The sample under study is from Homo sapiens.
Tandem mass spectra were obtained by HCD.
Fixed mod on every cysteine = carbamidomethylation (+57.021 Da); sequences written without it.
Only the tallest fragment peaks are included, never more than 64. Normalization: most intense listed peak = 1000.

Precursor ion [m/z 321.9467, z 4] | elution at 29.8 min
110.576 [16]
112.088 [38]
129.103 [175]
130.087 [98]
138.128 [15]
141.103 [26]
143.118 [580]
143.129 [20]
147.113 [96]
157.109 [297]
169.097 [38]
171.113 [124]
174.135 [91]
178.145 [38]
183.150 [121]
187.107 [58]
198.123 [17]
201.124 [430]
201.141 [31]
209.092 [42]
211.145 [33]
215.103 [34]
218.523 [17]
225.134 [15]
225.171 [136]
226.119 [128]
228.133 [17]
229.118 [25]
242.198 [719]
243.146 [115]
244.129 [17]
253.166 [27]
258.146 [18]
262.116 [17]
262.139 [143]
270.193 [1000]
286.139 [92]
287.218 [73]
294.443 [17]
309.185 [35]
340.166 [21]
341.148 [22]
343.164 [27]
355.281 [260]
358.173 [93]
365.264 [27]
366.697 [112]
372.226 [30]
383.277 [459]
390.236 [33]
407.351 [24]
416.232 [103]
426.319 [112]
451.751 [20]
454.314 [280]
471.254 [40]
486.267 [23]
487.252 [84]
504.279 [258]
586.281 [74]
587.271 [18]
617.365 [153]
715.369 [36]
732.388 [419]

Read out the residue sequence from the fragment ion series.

For the precursor at m/z 321.9467 in charge state 4+, the neutral mass is 1283.758 Da.

With water plus a proton (19.018) as the starting point, the y ladder from the C-terminus reads:
y1 147.113: +128.095 = K
y2 262.139: +115.026 = D
y3 390.236: +128.097 = K
y4 504.279: +114.043 = N
y5 617.365: +113.086 = L/I
y6 732.388: +115.023 = D
Taking the last y ion from MH+ leaves 552.38 = an unassigned stretch

We read the b series from the N-terminus, starting from a proton (1.007):
b2 270.193: +269.186 = a gap (could be L/I + R, in either order)
b3 383.277: +113.084 = L/I
b4 454.314: +71.037 = A

The complement of y 732.388 lies 99.07 from b 454.314: V

Sequence with mass gaps: <gap 269.186>LAVDLNKDK. L is written for L/I.

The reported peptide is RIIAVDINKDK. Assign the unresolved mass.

The gap of 269.186 is RI, calculated 269.185.
Its calculated mass is 1283.756 Da, and the precursor gives 1283.758.

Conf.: 0.99
Identified fragments:
mz,ion
112.088,imm. R-NH3
129.103,y1-H2O
130.087,y1-NH3
143.118,internal-AV-CO
147.113,y1
171.113,internal-AV
187.107,y3-NH3++
201.124,internal-DI-CO
215.103,internal-VD
228.133,internal-IN
229.118,internal-DI
242.198,a2
243.146,internal-NK
244.129,y2-H2O
253.166,b2-NH3
262.139,y2
270.193,b2
286.139,internal-AVD
309.185,y5++
343.164,internal-DIN
355.281,a3
358.173,internal-NKD
365.264,b3-H2O
366.697,y6++
372.226,y3-H2O
383.277,b3
390.236,y3
416.232,y7++
426.319,a4
451.751,y8++
454.314,b4
471.254,internal-DINK
486.267,y4-H2O
487.252,y4-NH3
504.279,y4
617.365,y5
715.369,y6-NH3
732.388,y6